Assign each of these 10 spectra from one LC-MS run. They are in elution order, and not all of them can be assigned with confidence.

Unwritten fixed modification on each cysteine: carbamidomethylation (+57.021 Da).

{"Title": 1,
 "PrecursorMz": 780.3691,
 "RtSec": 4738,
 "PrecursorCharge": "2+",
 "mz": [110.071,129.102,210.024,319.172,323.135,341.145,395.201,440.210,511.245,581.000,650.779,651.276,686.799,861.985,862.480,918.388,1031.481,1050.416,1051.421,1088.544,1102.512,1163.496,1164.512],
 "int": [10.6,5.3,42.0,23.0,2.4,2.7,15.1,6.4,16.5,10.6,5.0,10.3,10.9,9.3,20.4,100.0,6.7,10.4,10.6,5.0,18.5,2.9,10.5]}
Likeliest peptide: EGATVAIPNEGSN[Deamidated]SGR
Match confidence: more likely than not
Alternatives: EGATVAIPN[Deamidated]EGSNSGR - less likely
Source protein: NLPA lipoprotein (plpB, Q88CL5) | Precursor neutral mass: 1558.724 Da
Assigned peaks for the leading candidate: y3 = 319.172 | y9 = 918.388 | y10 = 1031.481 | y11 = 1102.512 | b4-H2O = 341.145 | b5-H2O = 440.210 | b6-H2O = 511.245

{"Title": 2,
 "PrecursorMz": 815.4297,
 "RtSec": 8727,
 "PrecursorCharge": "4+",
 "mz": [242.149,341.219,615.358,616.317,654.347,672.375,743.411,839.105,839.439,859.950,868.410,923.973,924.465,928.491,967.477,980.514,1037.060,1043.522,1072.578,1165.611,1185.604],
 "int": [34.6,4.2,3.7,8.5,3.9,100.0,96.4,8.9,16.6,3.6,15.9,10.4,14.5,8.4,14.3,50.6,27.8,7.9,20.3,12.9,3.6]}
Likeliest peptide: LQVIVDHALKGEHYDQLIAADNAAGNQVVR with an M+1 precursor
Match confidence: more likely than not
Alternatives: IQVIVDHALKGEHYDQLIAADNAAGNQVVR with an M+1 precursor - less likely
Precursor neutral mass: 3257.690 Da (M+1 peak)
Assigned peaks for the leading candidate: y5 = 615.358 | y6 = 672.375 | y7 = 743.411 | y9 = 928.491 | y10 = 1043.522 | y12 = 1185.604 | b2 = 242.149 | b3 = 341.219 | b15^2 = 859.950 | b16^2 = 923.973 | b16^3 = 616.317 | b17^2 = 980.514 | b18^2 = 1037.060 | b19^2 = 1072.578 | b21^2 = 1165.611 | b23^3 = 839.105 | b23^3 iso1 = 839.439

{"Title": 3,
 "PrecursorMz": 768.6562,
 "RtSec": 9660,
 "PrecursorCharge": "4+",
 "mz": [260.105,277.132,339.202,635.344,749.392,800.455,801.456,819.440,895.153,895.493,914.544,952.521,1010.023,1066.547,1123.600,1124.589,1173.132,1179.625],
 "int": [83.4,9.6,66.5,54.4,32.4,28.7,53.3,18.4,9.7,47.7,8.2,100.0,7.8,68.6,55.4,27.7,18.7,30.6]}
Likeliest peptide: GAMQPIQVGGIDPAEEGKVSIVGQHIVQGR with an M+1 precursor
Match confidence: about even
Precursor neutral mass: 3070.596 Da (M+1 peak)
Assigned peaks: y18^2 = 952.521 | y18^3 = 635.344 | y19^2 = 1010.023 | y22^2 = 1123.600 | y22^3 = 749.392 | y23^2 = 1173.132 | y26^3 = 895.153 | b3 = 260.105 | y17-NH3^2 = 895.493 | internal QPI = 339.202

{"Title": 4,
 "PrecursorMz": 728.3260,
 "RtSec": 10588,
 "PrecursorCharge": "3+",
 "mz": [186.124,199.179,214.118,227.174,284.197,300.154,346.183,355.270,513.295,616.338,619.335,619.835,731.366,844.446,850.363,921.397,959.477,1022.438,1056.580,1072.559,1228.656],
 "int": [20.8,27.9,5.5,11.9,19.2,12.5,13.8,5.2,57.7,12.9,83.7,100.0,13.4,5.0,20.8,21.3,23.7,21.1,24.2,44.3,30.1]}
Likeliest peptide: FTDNFTASLYTADNEDVMK with an M+1 precursor
Match confidence: about even
Precursor neutral mass: 2181.956 Da (M+1 peak)
Assigned peaks: y7 = 850.363 | y8 = 921.397 | y9 = 1022.438

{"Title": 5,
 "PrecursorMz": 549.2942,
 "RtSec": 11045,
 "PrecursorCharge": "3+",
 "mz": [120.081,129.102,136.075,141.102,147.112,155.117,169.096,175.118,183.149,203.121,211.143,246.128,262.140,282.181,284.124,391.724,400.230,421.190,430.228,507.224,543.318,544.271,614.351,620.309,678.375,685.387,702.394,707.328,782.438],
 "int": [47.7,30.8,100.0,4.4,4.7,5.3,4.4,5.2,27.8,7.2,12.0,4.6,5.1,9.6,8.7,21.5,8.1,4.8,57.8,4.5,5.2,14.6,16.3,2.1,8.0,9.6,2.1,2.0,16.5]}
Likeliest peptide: GVYPIAFDPAALPADK with an M+1 precursor
Match confidence: highly likely
Matched intensity: 85% | Source protein: Pyruvate kinase (pykA, Q88N54) | Precursor neutral mass: 1644.861 Da (M+1 peak)
Assigned peaks: y1 = 147.112 | y2 = 262.140 | y4 = 430.228 | y5 = 543.318 | y6 = 614.351 | y7 = 685.387 | y8 = 782.438 | y8^2 = 391.724 | a2 = 129.102 | internal PA-CO = 141.102 | internal PA = 169.096 | internal PI-CO = 183.149 | internal PI = 211.143 | internal PIA = 282.181 | internal DPA = 284.124 | imm(F) = 120.081 | imm(Y) = 136.075

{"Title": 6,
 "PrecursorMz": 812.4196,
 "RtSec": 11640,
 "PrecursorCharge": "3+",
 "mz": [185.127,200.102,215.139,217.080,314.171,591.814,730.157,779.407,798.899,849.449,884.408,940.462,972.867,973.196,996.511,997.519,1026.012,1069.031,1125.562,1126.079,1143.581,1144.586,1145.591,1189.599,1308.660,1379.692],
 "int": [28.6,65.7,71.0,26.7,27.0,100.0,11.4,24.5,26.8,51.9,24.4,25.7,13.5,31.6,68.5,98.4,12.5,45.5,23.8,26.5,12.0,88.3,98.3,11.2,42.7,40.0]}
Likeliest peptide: AILSGLLSQIGQKTEEGDYQGAR with an M+1 precursor
Match confidence: less likely
Precursor neutral mass: 2434.237 Da (M+1 peak)
Assigned peaks: y17^2 = 940.462 | y20^2 = 1069.031 | y21^2 = 1125.562 | b2 = 185.127

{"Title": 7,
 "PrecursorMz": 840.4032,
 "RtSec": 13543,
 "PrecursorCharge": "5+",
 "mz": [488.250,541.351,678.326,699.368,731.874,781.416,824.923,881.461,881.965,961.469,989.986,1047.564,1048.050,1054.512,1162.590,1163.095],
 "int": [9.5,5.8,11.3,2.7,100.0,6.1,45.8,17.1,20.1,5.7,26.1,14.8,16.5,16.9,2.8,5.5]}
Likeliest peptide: VFINPSVEELTHDMGQYQEGCLSVPGFYENVDRPLR with an M+2 precursor
Match confidence: about even
Precursor neutral mass: 4196.980 Da (M+2 peak)
Assigned peaks: y4 = 541.351 | y12^2 = 731.874 | y12^3 = 488.250 | y13^2 = 781.416 | y14^2 = 824.923 | y15^2 = 881.461 | y16^2 = 961.469 | y17^2 = 989.986 | y18^2 = 1054.512 | y15^2 iso1 = 881.965

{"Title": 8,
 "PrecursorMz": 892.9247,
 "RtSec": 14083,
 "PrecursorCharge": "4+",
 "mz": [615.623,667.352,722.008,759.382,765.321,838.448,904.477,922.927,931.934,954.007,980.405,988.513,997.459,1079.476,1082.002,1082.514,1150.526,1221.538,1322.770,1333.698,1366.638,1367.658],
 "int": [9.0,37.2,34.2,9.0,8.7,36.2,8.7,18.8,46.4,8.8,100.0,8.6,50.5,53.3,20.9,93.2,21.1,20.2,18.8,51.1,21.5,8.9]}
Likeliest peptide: AAFEHAQAHQQLAN[Deamidated]WSAMLGLAAAVSQDDTMQR
Match confidence: about even
Alternatives: AAFEHAQAHQ[Deamidated]QLANWSAMLGLAAAVSQDDTMQR - less likely; AAFEHAQAHQQ[Deamidated]LANWSAMLGLAAAVSQDDTMQR - less likely; AAFEHAQ[Deamidated]AHQQLANWSAMLGLAAAVSQDDTMQR - less likely
Source protein: ATP synthase subunit delta (atpH, Q88BX1) | Precursor neutral mass: 3567.670 Da
Assigned peaks for the leading candidate: y6 = 765.321 | y8 = 980.405 | y9 = 1079.476 | y10 = 1150.526 | y11 = 1221.538 | b17^2 = 931.934 | b18^2 = 997.459 | b20^2 = 1082.514 | b20^3 = 722.008 | b17-H2O^2 = 922.927

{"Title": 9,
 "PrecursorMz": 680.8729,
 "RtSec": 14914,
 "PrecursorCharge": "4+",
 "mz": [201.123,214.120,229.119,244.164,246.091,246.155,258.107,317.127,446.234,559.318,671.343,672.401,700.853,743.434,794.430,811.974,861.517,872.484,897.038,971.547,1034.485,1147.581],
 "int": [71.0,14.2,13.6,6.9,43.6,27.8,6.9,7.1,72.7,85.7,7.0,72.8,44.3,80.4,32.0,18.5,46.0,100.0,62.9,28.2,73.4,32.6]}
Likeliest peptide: SAVQSVGPKDLPALQEQVEAIIAEAR with an M+1 precursor
Match confidence: highly likely
Matched intensity: 59% | Source protein: Regulatory protease (pmbA, Q88PA8) | Precursor neutral mass: 2719.462 Da (M+1 peak)
Assigned peaks: y2 = 246.155 | y4 = 446.234 | y5 = 559.318 | y6 = 672.401 | y7 = 743.434 | y8 = 872.484 | y9 = 971.547 | internal DL-CO = 201.123 | internal DL = 229.119 | internal QE = 258.107

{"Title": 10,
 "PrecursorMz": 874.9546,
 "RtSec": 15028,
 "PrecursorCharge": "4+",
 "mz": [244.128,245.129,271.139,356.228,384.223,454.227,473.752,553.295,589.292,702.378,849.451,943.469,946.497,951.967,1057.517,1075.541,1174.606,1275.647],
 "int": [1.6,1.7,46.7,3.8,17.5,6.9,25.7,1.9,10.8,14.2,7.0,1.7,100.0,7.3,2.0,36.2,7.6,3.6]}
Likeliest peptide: LSSTFSTDDTDALLRALPSILPVAIKAHEDGSR
Match confidence: less likely
Precursor neutral mass: 3495.789 Da
Assigned peaks: no assignments

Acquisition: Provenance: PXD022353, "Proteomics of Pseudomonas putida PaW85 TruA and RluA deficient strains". The biological source of the sample is Pseudomonas putida KT2440. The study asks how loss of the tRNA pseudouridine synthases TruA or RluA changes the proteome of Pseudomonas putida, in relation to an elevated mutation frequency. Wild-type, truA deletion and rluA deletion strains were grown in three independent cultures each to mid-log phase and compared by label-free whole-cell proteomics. The peptides come from proteins digested with trypsin. Analysis was carried out on LTQ Orbitrap XL.